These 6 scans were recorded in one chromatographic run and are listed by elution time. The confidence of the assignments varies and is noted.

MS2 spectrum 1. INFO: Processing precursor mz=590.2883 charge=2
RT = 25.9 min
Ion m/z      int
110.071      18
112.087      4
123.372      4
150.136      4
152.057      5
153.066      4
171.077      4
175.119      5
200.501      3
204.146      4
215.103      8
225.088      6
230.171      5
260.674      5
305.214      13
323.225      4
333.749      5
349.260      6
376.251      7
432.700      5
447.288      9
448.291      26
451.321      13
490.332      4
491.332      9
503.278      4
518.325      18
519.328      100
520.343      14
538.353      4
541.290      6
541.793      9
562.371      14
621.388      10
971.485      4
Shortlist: unidentified

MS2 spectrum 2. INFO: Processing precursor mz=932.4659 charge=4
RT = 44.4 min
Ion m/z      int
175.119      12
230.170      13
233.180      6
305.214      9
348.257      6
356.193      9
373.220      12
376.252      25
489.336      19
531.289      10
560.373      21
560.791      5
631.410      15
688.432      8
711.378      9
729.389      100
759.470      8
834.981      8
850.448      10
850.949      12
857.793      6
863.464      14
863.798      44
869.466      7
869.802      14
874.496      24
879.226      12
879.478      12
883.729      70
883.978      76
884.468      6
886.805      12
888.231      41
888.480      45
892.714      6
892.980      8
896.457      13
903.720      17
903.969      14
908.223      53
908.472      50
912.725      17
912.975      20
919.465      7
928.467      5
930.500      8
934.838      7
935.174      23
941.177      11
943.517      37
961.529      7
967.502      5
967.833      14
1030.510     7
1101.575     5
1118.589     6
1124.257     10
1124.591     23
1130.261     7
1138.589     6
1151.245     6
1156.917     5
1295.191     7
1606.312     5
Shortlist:
  [TMTpro]-ALAAGADS[Phospho]PK[TMTpro]TEEARPS[Phospho]PAPGPGTPTGTPTR (low, 45%)
  [TMTpro]-ALAAGADSPK[TMTpro]T[Phospho]EEARPS[Phospho]PAPGPGTPTGTPTR (very low, 30%)
  [TMTpro]-ALAAGADS[Phospho]PK[TMTpro]TEEARPSPAPGPGT[Phospho]PTGTPTR (very low, 5%)
  [TMTpro]-ALAAGADSPK[TMTpro]TEEARPS[Phospho]PAPGPGT[Phospho]PTGTPTR (very low, 5%)
Too few site-determining ions to place the modification firmly.
Fragment ions (top candidate): 175.119 y1; 305.214 cleaved tag; 348.257 a1; 356.193 y3-NH3; 373.220 y3; 376.252 b1; 489.336 b2; 531.289 y5; 560.373 b3; 560.791 y12-H2O++; 631.410 b4; 688.432 b5; 711.378 y7-H2O; 729.389 y7; 759.470 b6; 850.448 y18-H3PO4++; 850.949 y18-H3PO4++ isotope; 874.496 b7; 943.517 b8-H3PO4; 1118.589 b16-H2O++; 1138.589 y12

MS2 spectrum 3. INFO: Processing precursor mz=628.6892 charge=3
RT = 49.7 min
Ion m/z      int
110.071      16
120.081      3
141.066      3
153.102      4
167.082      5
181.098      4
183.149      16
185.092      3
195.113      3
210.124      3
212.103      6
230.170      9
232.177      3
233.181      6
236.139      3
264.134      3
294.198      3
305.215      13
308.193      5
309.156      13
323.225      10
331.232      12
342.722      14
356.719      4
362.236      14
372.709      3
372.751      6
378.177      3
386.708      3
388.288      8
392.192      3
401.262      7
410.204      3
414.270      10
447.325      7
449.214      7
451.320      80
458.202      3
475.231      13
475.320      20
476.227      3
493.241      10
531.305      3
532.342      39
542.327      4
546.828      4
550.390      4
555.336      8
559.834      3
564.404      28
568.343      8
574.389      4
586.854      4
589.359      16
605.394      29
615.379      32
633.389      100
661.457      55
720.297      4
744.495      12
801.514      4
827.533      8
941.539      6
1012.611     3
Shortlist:
  [TMTpro]-GIGTPPNTT[Phospho]PIK[TMTpro] (very high, 98%)
Elemental formula: C69[13C]14H141N16[15N]4O26P
Theoretical neutral mass: 1883.0415 Da
Order not shown by the fragments: P5-N7, T8-T9
Fragment ions: 195.113 int(PP); 212.103 int(PN); 305.215 cleaved tag; 309.156 int(PPN); 331.232 y3++; 362.236 b1; 372.751 y4-H3PO4++; 410.204 int(TPPN); 447.325 a2; 451.320 y1; 475.320 b2; 532.342 b3; 564.404 y2; 605.394 a4; 615.379 b4-H2O; 633.389 b4; 661.457 y3; 744.495 y4-H3PO4; 941.539 b7

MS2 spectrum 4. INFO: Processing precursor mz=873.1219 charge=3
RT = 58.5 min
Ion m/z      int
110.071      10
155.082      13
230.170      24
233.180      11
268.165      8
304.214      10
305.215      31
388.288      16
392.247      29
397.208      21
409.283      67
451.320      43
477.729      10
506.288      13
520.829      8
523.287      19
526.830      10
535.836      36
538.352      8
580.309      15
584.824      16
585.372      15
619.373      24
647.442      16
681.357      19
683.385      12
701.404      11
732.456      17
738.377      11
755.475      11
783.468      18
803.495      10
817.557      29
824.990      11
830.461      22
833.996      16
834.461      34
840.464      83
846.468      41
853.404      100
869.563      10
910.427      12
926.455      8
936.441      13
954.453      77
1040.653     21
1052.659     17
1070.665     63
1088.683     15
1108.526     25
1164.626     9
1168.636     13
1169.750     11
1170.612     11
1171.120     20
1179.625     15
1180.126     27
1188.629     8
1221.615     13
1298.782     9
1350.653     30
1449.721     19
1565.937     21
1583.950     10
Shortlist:
  [TMTpro]-SMGTGDTPGLEVPSS[Phospho]PLRK[TMTpro] (high, 90%)
  [TMTpro]-SMGTGDTPGLEVPS[Phospho]SPLRK[TMTpro] (very low, 5%)
Too few site-determining ions to place the modification firmly.
Elemental formula: C97[13C]14H188N25[15N]4O38PS
Theoretical neutral mass: 2616.3479 Da
Order not shown by the fragments: P8-G9, P13-S15, P16-L17
Fragment ions (top candidate): 155.082 int(PG); 268.165 int(PGL); 304.214 y2++; 305.215 cleaved tag; 392.247 b1; 397.208 int(PGLE); 409.283 y4++; 451.320 y1; 523.287 b2; 535.836 y7-H3PO4++; 580.309 b3; 584.824 y7++; 585.372 y8-H3PO4++; 681.357 b4; 738.377 b5; 783.468 y12-H3PO4++; 817.557 y4; 833.996 y13-H3PO4++; 840.464 precursor-H3PO4+++; 853.404 b6; 926.455 a7; 936.441 b7-H2O; 954.453 b7; 1070.665 y7-H3PO4; 1108.526 b9; 1168.636 y7; 1221.615 b10; 1298.782 y9-H3PO4; 1350.653 b11; 1449.721 b12; 1565.937 y12-H3PO4

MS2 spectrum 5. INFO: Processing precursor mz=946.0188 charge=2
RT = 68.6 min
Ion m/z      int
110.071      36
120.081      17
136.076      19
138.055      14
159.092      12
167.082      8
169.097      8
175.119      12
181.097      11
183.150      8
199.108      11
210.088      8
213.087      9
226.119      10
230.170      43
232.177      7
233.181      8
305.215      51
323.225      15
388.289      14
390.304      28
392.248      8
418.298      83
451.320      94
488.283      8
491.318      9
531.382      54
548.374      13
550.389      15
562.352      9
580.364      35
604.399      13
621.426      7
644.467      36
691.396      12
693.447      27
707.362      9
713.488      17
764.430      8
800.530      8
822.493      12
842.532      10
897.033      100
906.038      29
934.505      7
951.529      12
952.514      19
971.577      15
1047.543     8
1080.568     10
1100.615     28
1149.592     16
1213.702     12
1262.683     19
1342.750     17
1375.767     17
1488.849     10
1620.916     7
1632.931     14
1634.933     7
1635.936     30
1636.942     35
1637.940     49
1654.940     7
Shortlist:
  [TMTpro]-LLLS[Phospho]EEEIEK[TMTpro] (very high, 99%)
Elemental formula: C69[13C]14H142N13[15N]4O29P
Theoretical neutral mass: 1890.0248 Da
Order not shown by the fragments: none
Fragment ions: 305.215 cleaved tag; 390.304 a1; 418.298 b1; 451.320 y1; 531.382 b2; 562.352 y2-H2O; 580.364 y2; 644.467 b3; 693.447 y3; 713.488 b4-H3PO4; 822.493 y4; 842.532 b5-H3PO4; 897.033 precursor-H3PO4++; 934.505 y5-NH3; 951.529 y5; 971.577 b6-H3PO4; 1080.568 y6; 1100.615 b7-H3PO4; 1149.592 y7-H3PO4; 1213.702 b8-H3PO4; 1262.683 y8-H3PO4; 1342.750 b9-H3PO4; 1375.767 y9-H3PO4

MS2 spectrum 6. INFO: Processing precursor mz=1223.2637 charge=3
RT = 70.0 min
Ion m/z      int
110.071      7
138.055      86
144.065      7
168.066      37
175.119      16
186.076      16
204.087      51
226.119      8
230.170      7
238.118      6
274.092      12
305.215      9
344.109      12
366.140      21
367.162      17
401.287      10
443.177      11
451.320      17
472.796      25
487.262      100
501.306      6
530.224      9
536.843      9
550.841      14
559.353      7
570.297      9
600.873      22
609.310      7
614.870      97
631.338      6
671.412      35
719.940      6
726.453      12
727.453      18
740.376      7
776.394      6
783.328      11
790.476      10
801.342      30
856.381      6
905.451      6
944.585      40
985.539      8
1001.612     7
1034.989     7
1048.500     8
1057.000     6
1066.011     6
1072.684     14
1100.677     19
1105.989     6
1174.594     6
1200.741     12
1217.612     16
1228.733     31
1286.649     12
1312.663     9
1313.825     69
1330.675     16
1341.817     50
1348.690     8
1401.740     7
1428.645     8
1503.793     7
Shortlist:
  [TMTpro]-RVVLGDGVQLPPGDYSTT[Phospho]PGGTLFSTT[Phospho]PGGTR (very low, 35%)
  [TMTpro]-RVVLGDGVQLPPGDYS[Phospho]TTPGGTLFSTT[Phospho]PGGTR (very low, 20%)
  [TMTpro]-RVVLGDGVQLPPGDY[Phospho]STTPGGTLFSTT[Phospho]PGGTR (very low, 10%)
  [TMTpro]-RVVLGDGVQLPPGDYST[Phospho]TPGGTLFSTT[Phospho]PGGTR (very low, 5%)
Too few site-determining ions to place the modification firmly.
Fragment ions (top candidate): 175.119 y1; 305.215 cleaved tag; 367.162 int(PPGD); 472.796 b6++; 487.262 y5; 501.306 b7++; 530.224 int(PPGDY); 550.841 b8++; 570.297 y6-H3PO4; 614.870 b9++; 671.412 b10++; 719.940 b11++; 905.451 y9-H3PO4; 944.585 b6; 1001.612 b7; 1072.684 a8; 1100.677 b8; 1200.741 a9; 1217.612 b21-NH3++; 1228.733 b9; 1313.825 a10; 1330.675 y14-H3PO4; 1341.817 b10; 1428.645 y14

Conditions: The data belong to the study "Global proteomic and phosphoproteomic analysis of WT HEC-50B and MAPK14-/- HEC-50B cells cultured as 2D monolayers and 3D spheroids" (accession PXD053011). Organism: Homo sapiens. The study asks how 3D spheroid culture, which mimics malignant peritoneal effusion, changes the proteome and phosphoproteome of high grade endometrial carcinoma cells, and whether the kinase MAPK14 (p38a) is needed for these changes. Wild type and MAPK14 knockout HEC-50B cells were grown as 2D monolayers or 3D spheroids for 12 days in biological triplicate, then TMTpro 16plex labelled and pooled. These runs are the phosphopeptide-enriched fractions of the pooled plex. Sample conditions: strain: HEC-50B; material: cells; time: 12 days culture; extract: phosphopeptides (Fe-NTA enrichment); mixed conditions: wild type and MAPK14 knockout, 2D monolayer and 3D spheroid; fraction: 2. Digestion was done with trypsin. Spectra were recorded on Orbitrap Exploris 480 using HCD fragmentation.